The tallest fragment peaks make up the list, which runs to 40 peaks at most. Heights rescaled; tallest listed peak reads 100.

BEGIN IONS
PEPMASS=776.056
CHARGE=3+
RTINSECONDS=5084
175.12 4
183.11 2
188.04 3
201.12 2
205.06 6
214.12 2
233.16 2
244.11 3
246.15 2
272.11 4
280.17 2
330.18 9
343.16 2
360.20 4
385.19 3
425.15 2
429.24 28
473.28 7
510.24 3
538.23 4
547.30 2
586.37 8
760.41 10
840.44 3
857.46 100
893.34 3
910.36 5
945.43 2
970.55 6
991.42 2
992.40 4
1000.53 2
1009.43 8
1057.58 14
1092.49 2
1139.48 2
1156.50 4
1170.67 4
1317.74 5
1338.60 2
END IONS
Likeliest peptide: GM[+15.9949]YGIENEVFLSLPC[+71.0371]ILNAR, 0.99
Monoisotopic mass: 2325.1497 Da
Backbone bonds with an ion: 15 of 19
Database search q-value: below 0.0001
From protein: L-lactate dehydrogenase B chain (LDHB, Q5E9B1)
Protein positions: 280-299
Taxon: Bos taurus
Explained peaks:
* 175.12 = y1
* 183.11 = int. LS-H2O
* 201.12 = int. LS
* 205.06 = b2
* 246.15 = y2
* 272.11 = int. PC[+71.0371]
* 360.20 = y3
* 385.19 = int. LPC[+71.0371]
* 425.15 = b4
* 429.24 = y7^2
* 473.28 = y4
* 510.24 = a5
* 538.23 = b5
* 586.37 = y5
* 760.41 = y6
* 840.44 = y7-NH3
* 857.46 = y7
* 893.34 = b8-NH3
* 910.36 = b8
* 945.43 = b9-CH4SO
* 970.55 = y8
* 991.42 = b9-H2O
* 992.40 = b9-NH3
* 1009.43 = b9
* 1057.58 = y9
* 1139.48 = b10-NH3
* 1156.50 = b10
* 1170.67 = y10
* 1317.74 = y11
* 1338.60 = b12-H2O

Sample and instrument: The sample was taken from Bos taurus. Experimental condition: strain: German Holstein; material: kidney cortex and medulla; medium: total mixed ration, 15% crude protein. The proteins underwent trypsin digestion. Which instrument? Q Exactive HF.